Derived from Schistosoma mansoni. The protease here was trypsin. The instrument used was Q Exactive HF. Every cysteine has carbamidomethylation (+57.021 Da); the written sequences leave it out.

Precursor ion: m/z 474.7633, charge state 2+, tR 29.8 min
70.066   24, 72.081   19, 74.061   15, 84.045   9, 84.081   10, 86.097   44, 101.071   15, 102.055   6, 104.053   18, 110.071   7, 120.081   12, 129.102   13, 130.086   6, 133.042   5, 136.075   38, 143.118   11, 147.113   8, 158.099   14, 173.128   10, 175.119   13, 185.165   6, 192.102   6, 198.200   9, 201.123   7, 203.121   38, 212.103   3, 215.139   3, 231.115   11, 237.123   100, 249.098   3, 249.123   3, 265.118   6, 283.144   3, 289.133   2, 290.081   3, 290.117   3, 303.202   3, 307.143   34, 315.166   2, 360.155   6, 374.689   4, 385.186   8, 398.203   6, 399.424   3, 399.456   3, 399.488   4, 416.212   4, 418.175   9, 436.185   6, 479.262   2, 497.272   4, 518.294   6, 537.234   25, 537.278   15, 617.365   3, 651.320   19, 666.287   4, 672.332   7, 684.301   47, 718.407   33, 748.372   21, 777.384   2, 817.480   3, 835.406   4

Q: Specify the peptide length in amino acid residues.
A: 9 residues long.

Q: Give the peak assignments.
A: y1 at 147.113 | y3 at 303.202 | y5 at 518.294 | y6 at 617.365 | y7 at 718.407 | y8 at 817.480 | b2 at 231.115 | y1-H2O at 129.102 | y1-NH3 at 130.086 | a2 at 203.121 | Imm-V at 72.081 | Imm-T at 74.061 | Imm-K-NH3 at 84.081 | Imm-M at 104.053

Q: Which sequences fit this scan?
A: MVTVNTVGK
Match probability: 0.99
Likely interfering peptide: ISPNFQSR, charge 2, m/z 474.75; its peaks: y1 at 175.119 | b2 at 201.123 | y4 at 537.278 | y5 at 651.320 | y6 at 748.372 | y7 at 835.406